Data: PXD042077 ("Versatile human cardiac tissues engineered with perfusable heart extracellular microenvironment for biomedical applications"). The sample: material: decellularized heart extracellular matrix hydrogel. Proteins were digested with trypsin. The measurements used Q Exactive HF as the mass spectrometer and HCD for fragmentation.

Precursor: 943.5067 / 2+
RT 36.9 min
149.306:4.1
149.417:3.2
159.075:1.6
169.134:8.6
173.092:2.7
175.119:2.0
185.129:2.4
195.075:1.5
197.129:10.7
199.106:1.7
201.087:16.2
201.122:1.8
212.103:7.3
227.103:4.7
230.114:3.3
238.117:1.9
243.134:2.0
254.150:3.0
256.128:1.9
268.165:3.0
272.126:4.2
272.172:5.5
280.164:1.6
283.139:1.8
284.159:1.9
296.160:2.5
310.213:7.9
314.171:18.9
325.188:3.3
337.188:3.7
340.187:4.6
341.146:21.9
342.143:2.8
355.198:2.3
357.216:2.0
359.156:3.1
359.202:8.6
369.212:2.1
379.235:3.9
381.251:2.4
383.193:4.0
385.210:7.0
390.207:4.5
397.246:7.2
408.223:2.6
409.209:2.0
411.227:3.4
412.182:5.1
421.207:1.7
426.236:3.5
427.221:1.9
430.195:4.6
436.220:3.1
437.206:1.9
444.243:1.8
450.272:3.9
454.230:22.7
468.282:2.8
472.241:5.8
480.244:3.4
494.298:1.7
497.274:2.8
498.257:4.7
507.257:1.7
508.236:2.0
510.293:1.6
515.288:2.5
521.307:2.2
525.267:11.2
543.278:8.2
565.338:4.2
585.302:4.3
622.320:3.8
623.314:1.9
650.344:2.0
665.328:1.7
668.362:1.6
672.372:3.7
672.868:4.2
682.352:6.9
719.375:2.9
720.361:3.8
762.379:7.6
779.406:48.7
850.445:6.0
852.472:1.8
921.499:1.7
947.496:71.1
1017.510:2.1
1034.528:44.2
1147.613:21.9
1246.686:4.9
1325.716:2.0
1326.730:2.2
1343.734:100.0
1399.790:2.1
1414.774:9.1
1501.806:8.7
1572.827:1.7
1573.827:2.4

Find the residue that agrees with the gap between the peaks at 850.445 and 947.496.
The peaks are 97.051 apart, matching proline (P) with residue mass 97.053.

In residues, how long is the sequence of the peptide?
19 amino acid residues.

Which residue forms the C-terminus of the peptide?
R = arginine.

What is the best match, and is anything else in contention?
1. AELASAPVLSPAPPPESPR, probability 99%

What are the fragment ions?
1343.734: y13, 947.496: y9, 779.406: y7, 1034.528: y10, 454.230: b5-H2O, 1147.613: y11, 314.171: b3, 201.087: b2, 525.267: b6-H2O, 197.129: int(PV), 1414.774: y14, 1501.806: y15, 169.134: int(PV-CO), 359.202: y3, 543.278: b6, 310.213: int(PVL), 762.379: y7-NH3, 212.103: int(ASA-H2O), 397.246: int(PVLS), 385.210: b4, 682.352: y6, 850.445: y8, 472.241: b5, 272.172: y2, 1246.686: y12, 227.103: int(PE), 585.302: y5, 565.338: int(PVLSPA), 672.868: y13^2+i, 622.320: b7-H2O, 672.372: y13^2, 230.114: int(ASA), 268.165: int(APV), 173.092: a2, 296.160: b3-H2O, 1573.827: y16+i, 185.129: int(LA), 381.251: int(APVL), 355.198: int(SAPV), 1326.730: y13-H2O+i, 1017.510: y10-NH3, 369.212: int(LSPA), 357.216: a4, 1325.716: y13-H2O, 175.119: y1, 243.134: int(EL), 256.128: int(SAP), 238.117: int(SAP-H2O), 444.243: a5, 201.122: int(LS), 421.207: int(PPPE), 494.298: int(PVLSP), 199.106: int(PE-CO), 921.499: b10-H2O, 665.328: y6-NH3, 1572.827: y16, 159.075: int(AS)

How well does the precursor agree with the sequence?
Error +2.3 ppm vs. calculated m/z 943.5045.

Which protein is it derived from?
Synaptopodin 2-like protein (A0A480SCG7), residues 923 to 941 (shared; other genes: 7).